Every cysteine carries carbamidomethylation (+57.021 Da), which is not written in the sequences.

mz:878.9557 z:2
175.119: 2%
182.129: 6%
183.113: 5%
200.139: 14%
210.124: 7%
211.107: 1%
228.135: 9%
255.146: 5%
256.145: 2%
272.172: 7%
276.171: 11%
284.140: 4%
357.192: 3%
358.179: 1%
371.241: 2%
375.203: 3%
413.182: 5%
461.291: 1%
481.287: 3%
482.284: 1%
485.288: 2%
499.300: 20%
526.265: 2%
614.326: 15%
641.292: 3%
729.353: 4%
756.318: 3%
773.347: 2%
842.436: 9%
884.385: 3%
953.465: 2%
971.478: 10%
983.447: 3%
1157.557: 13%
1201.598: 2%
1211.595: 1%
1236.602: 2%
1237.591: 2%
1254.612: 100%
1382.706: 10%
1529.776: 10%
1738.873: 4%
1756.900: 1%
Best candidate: QVFKPWELDDQVPR
Probability correct: 99%
PTMs: none; Molecular formula: C81H121N21O23; Monoisotopic mass: 1755.8944 Da; Backbone bonds with an ion: 12 of 13; Observed mass: 1755.897 Da; Order not fixed by the main ion series: Q1-V2
Fragment assignments:
175.119: 2% "y1"
182.129: 6% "?"
183.113: 5% "?"
200.139: 14% "a2"
210.124: 7% "b2-H2O"
211.107: 1% "b2-NH3"
228.135: 9% "b2"
255.146: 5% "y2-NH3"
256.145: 2% "int PW-CO"
272.172: 7% "y2"
276.171: 11% "int FK"
284.140: 4% "int PW"
357.192: 3% "b3-H2O"
358.179: 1% "b3-NH3"
371.241: 2% "y3"
375.203: 3% "b3"
413.182: 5% "int PWE"
461.291: 1% "?"
481.287: 3% "y4-H2O"
482.284: 1% "?"
485.288: 2% "b4-H2O"
499.300: 20% "y4"
526.265: 2% "int PWEL"
614.326: 15% "y5"
641.292: 3% "int PWELD"
729.353: 4% "y6"
756.318: 3% "int PWELDD"
773.347: 2% "?"
842.436: 9% "y7"
884.385: 3% "?"
953.465: 2% "y8-H2O"
971.478: 10% "y8"
983.447: 3% "?"
1157.557: 13% "y9"
1201.598: 2% "?"
1211.595: 1% "?"
1236.602: 2% "y10-H2O"
1237.591: 2% "y10-NH3"
1254.612: 100% "y10"
1382.706: 10% "y11"
1529.776: 10% "y12"
1738.873: 4% "?"
1756.900: 1% "precursor"

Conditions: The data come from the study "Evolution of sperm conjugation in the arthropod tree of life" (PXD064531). Sample details: organism: Cuerna striata; material: spermatostyles (pooled from several males); extract: SDS-PAGE gel slice, in-gel tryptic digest; fraction: gel slice 2. Protein digestion was performed with trypsin. Instrument: Orbitrap Fusion Lumos.